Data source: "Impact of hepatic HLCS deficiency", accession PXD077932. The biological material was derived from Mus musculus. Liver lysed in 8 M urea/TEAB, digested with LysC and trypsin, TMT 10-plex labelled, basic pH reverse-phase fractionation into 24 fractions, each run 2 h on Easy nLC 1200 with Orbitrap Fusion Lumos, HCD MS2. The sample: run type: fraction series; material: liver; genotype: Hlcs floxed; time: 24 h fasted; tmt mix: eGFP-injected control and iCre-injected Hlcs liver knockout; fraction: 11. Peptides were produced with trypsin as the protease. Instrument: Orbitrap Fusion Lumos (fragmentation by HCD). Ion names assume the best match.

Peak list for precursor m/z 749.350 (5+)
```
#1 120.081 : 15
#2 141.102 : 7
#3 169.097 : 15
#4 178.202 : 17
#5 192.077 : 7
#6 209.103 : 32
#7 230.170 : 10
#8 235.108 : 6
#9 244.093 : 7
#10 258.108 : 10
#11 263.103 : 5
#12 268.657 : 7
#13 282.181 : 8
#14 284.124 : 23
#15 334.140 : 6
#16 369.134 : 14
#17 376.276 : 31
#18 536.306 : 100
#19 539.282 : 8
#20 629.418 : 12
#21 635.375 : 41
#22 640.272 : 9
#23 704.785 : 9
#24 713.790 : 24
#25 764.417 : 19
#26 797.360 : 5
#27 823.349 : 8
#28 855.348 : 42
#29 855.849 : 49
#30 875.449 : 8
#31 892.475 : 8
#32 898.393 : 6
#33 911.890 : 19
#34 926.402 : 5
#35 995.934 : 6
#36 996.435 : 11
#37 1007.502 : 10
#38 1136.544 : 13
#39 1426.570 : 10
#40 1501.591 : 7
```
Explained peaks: 376.28 y1, 536.31 y2, 268.66 y2^2+, 635.38 y3, 764.42 y4, 892.48 y5, 1007.50 y6, 1136.54 y7, 209.10 b2, 369.13 b3, 797.36 b7, 926.40 b8, 640.27 b11^2+, 1426.57 b12, 713.79 b12^2+, 855.35 b15^2+, 911.89 b16^2+, 995.93 b18^2+, 875.45 y5-NH3, 704.79 b12-H2O^2+, 141.10 internal-PA-CO, 169.10 internal-PA, 235.11 internal-DF-CO, 244.09 internal-DQ, 258.11 internal-QE, 263.10 internal-DF, 282.18 internal-LPA, 284.12 internal-PAD, 334.14 internal-ADF, 539.28 internal-PAIAAD, 120.08 imm F, 230.17 cleaved tag, 855.85 b15^2+ isotope, 996.44 b18^2+ isotope
Peptide candidates:
- AHC[+57.0215]LSEVEHDTM[+15.9949]PADLPAIAADFVEDQEVC[+57.0215]K[+229.1629] - 0.98
Chemical formula: C156[13C]4H249N40[15N]O56S3
Intensity explained: 91%
Bonds covered: 16 of 30
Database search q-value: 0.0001
Residues whose order the peaks leave open: A1-H2, L4-V7, H9-T11, P13-D15, P17-A18, I19-V24